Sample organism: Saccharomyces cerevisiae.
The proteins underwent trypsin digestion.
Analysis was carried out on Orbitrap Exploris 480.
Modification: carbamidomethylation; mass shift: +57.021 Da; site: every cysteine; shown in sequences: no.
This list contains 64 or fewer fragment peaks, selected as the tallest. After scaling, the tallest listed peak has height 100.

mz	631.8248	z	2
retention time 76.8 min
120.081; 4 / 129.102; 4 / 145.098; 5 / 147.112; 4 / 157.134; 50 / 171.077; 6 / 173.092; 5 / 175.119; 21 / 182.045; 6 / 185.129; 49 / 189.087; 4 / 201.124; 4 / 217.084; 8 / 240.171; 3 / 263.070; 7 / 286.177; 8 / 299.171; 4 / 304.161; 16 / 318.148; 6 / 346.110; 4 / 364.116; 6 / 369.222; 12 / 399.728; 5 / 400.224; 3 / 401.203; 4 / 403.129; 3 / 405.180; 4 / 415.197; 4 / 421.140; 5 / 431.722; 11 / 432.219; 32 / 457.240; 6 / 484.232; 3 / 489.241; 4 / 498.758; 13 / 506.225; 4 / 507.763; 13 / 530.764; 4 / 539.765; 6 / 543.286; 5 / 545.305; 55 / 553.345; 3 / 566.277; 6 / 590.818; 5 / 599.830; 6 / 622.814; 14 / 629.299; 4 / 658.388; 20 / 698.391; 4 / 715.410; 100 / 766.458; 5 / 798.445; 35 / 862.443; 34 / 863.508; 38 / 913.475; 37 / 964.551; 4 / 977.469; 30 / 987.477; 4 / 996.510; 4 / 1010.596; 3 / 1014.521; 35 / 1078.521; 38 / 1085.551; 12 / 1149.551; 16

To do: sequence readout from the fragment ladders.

The precursor has m/z 631.8248 and charge 2+, which gives a neutral mass of 1261.635 Da.

y ladder, read from the C-terminal end, beginning with water plus a proton (19.018):
y1 175.119: +156.101 = R
y2 304.161: +129.042 = E
y3 432.219: +128.058 = Q
y4 545.305: +113.086 = L/I
y5 658.388: +113.083 = L/I
y6 715.410: +57.022 = G
y7 862.443: +147.033 = M(+15.99)
y8 977.469: +115.026 = D
y9 1078.521: +101.052 = T
y10 1149.551: +71.030 = A
From the final y ion to the full peptide (MH+): 113.09 = L/I

Starting from a proton (1.007), the b series reads from the N-terminus:
b2 185.129: +184.122 = a gap, perhaps A + L/I
b3 286.177: +101.048 = T
b4 401.203: +115.026 = D

We match the spectrum to LATDM[Oxidation]GLLQER, calculated mass 1261.634 Da. The masses do not tell L from I, so that choice is not read from the ladders.

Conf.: 99%
Ions assigned: y6 715.410, y4 545.305, a2 157.134, b2 185.129, y9 1078.521, y8-CH4SO 913.475, y7-CH4SO 798.445, y9-CH4SO 1014.521, y7 862.443, y3 432.219, y8 977.469, y1 175.119, y5 658.388, y10 1149.551, y2 304.161, precursor-H2O^2+ 622.814, y9-CH4SO^2+ 507.763, y10-CH4SO 1085.551, y7^2+ 431.722, int TD 217.084, b3 286.177, int DM[Oxidation] 263.070, y10-H2O^2+ 566.277, y8-CH4SO^2+ 457.240, int M[Oxidation]GL 318.148, y9^2+ 539.765, int TDM[Oxidation] 364.116, int AT 173.092, int AT-CO 145.098, y7-CH4SO^2+ 399.728, int TDM[Oxidation]G 421.140, y9-H2O^2+ 530.764, b4 401.203, y6-NH3 698.391, y8^2+ 489.241, y3-NH3 415.197, int TD-CO 189.087